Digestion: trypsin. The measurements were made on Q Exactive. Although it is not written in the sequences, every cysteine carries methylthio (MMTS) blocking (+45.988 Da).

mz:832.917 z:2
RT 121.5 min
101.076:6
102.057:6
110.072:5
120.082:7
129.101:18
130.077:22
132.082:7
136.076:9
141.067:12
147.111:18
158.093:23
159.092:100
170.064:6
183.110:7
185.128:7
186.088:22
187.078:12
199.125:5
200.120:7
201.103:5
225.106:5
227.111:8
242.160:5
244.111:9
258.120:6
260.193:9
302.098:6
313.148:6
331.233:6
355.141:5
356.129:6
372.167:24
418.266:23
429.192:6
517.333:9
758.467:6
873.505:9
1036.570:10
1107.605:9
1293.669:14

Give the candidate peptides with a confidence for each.
* NAWGEAYDQLVSAIK, 99%

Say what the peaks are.
129.101 is y1-H2O+; 136.076 is Imm-Y; 147.111 is y1+; 158.093 is a2+; 159.092 is Imm-W; 185.128 is internal AI; 186.088 is b2+; 260.193 is y2+; 331.233 is y3+; 355.141 is b3-NH3+; 372.167 is b3+; 418.266 is y4+; 429.192 is b4+; 517.333 is y5+; 758.467 is y7+; 873.505 is y8+; 1036.570 is y9+; 1107.605 is y10+; 1293.669 is y12+